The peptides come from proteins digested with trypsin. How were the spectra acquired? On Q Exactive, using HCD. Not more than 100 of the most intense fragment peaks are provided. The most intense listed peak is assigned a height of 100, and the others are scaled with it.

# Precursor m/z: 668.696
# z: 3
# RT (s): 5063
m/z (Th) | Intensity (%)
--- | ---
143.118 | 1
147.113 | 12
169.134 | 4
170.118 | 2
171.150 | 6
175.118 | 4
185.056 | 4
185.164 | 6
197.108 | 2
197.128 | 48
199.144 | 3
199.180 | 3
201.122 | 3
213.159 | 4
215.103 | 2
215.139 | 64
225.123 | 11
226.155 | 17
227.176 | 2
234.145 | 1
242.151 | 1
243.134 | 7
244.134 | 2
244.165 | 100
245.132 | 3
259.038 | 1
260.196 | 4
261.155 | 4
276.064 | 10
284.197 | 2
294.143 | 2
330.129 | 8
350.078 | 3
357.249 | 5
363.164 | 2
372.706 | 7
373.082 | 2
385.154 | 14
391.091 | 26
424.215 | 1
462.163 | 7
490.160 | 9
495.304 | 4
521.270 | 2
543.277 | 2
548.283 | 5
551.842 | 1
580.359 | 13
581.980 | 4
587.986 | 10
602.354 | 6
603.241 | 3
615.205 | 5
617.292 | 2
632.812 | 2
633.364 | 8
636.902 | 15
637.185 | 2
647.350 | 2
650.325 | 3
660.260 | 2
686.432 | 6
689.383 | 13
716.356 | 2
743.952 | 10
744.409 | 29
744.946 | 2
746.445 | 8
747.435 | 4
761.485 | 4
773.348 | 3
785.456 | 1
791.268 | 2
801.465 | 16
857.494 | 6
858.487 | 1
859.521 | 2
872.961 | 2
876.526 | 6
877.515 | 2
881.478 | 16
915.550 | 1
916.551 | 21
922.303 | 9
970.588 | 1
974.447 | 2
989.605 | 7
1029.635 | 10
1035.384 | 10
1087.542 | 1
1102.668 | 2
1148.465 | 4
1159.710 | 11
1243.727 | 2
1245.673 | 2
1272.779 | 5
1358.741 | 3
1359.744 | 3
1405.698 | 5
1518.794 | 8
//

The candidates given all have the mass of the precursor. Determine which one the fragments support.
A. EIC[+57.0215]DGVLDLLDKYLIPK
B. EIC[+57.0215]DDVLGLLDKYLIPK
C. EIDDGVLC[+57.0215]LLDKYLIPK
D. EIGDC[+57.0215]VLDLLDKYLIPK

Selected: B, EIC[+57.0215]DDVLGLLDKYLIPK.

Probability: 0.99
Assigned peaks:
y2 244.165
a2 215.139
internal-C[+57.0215]DD 391.091
y2-H2O 226.155
y14++ 801.465
y15++ 881.478
y11++ 636.902
b3-H2O 385.154
y10++ 580.359
y1 147.113
y10 1159.710
b2-H2O 225.123
y15+++ 587.986
y13++ 743.952
internal-C[+57.0215]D 276.064
internal-C[+57.0215]DDV 490.160
internal-DDV 330.129
b2 243.134
y8 989.605
internal-VL-CO 185.164
y12++ 686.432
y7 876.526
b5-H2O 615.205
y11 1272.779
y3 357.249
y6 761.485
y8++ 495.304
internal-VL 213.159
internal-LL-CO 199.180
internal-LL 227.176
y15-NH3++ 872.961
internal-DV 215.103
y9 1102.668
internal-LGL 284.197
y9++ 551.842